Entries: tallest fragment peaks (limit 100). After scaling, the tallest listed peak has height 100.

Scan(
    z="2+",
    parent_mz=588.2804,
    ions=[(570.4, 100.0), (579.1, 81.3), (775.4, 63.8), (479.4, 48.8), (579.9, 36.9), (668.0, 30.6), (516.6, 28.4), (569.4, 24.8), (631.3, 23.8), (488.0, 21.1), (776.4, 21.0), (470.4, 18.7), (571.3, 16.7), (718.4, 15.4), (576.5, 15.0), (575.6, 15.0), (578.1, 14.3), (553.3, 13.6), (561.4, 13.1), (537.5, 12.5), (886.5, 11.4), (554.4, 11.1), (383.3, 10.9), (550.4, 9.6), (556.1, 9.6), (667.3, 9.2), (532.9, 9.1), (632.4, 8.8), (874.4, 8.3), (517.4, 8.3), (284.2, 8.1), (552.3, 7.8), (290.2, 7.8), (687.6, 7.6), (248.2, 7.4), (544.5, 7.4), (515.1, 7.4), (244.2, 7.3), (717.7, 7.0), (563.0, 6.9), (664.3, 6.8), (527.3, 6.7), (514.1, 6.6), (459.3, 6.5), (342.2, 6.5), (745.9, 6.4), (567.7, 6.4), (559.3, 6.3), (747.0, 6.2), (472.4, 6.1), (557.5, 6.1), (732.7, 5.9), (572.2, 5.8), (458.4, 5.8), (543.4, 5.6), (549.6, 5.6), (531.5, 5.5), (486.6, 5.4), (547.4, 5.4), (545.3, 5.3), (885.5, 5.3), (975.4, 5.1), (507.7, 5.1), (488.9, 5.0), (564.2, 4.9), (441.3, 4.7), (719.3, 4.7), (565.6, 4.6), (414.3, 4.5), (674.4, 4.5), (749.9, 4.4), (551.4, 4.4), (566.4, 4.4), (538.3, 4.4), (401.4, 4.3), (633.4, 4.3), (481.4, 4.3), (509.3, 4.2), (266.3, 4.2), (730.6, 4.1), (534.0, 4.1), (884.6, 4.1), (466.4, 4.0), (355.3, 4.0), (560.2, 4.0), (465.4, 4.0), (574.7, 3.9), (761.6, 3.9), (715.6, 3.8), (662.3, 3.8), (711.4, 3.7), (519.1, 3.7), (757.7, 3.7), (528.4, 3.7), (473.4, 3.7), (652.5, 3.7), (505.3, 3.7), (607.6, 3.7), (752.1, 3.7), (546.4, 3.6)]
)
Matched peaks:
* 290.2 = y2
* 631.3 = y5
* 718.4 = y6
* 775.4 = y7
* 874.4 = y8
* 975.4 = y9
* 401.4 = b4
* 458.4 = b5
* 886.5 = b9
* 479.4 = y9-H2O++
* 284.2 = b3-H2O
* 383.3 = b4-H2O
* 527.3 = b6-H2O
* 579.1 = parent-H2O++
* 632.4 = y5 isotope
* 719.3 = y6 isotope
* 776.4 = y7 isotope
Putative peptide: LSTVGSPEDDR
Probability correct: 99%
Modifications: none
Theoretical neutral mass: 1174.5466 Da
Explained intensity: 31%
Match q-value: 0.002
Neutral mass: 1174.546 Da

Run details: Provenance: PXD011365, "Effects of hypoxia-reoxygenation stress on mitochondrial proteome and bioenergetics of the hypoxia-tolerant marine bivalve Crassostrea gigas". Taxonomy: Magallana gigas. The sample: material: gill mitochondria; extract: phosphoprotein-enriched mitochondrial proteins. The digest was prepared with trypsin. Fragments were measured at unit resolution, so match them within 0.5 m/z.